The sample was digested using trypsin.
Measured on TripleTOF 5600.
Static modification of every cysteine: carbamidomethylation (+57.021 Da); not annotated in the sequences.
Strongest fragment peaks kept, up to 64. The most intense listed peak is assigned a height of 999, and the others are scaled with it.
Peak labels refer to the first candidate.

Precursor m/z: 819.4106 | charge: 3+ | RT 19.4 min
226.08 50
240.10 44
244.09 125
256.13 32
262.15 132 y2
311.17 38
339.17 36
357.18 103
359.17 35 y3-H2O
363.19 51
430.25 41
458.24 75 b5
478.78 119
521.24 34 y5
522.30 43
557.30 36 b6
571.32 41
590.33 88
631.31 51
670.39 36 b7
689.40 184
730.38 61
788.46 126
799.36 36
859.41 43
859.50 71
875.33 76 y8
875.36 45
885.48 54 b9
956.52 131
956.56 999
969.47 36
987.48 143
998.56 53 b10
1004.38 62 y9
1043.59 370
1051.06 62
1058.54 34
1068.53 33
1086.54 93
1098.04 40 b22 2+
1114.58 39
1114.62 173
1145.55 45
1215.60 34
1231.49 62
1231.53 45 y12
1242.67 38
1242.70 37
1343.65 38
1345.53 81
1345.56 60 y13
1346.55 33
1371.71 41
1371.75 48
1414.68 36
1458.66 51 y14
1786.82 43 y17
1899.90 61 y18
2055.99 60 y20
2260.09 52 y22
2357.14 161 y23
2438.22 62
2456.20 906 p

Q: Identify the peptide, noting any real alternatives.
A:
* VPGFGVITNIINGGLECGHGSDSR (99%)

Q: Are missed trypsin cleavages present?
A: There are none.

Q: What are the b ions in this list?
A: b5, b6, b7, b9, b10 and b22.

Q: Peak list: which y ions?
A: y2, y5, y8, y9, y12, y13, y14, y17, y18, y20, y22 and y23.